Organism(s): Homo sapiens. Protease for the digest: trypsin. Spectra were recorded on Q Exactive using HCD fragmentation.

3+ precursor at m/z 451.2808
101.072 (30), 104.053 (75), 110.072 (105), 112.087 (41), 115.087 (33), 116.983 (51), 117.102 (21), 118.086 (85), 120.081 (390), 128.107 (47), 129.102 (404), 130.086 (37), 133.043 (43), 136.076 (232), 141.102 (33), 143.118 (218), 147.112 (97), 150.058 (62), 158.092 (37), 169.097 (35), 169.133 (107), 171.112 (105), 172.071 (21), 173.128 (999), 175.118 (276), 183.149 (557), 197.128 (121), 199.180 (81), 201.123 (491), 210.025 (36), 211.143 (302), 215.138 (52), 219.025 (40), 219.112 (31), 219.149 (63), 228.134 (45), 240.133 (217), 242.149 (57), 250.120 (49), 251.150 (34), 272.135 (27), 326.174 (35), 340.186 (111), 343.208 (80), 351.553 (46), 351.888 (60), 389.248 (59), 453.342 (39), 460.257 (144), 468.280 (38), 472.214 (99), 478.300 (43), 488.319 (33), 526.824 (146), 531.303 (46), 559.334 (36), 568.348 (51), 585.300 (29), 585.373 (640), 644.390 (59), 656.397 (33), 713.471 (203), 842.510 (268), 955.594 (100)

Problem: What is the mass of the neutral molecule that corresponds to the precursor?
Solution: Taking the proton mass 1.00728 off the m/z and then multiplying by 3 gives 1350.821 Da.

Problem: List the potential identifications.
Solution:
- SLVPLEKPVTLR, probability 0.99

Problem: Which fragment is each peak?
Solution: {"112.087": "imm(R-NH3)", "158.092": "y1-NH3+", "169.133": "internal-VP-CO", "173.128": "a2+", "175.118": "y1+", "183.149": "internal-PL-CO", "197.128": "internal-VP", "201.123": "b2+", "211.143": "internal-PL", "215.138": "internal-TL", "340.186": "internal-PLE", "351.553": "y9+++", "351.888": "y9+++ isotope", "389.248": "y3+", "468.280": "internal-PLEK", "478.300": "y8++", "488.319": "y4+", "526.824": "y9++", "568.348": "y5-NH3+", "585.373": "y5+", "713.471": "y6+", "842.510": "y7+", "955.594": "y8+"}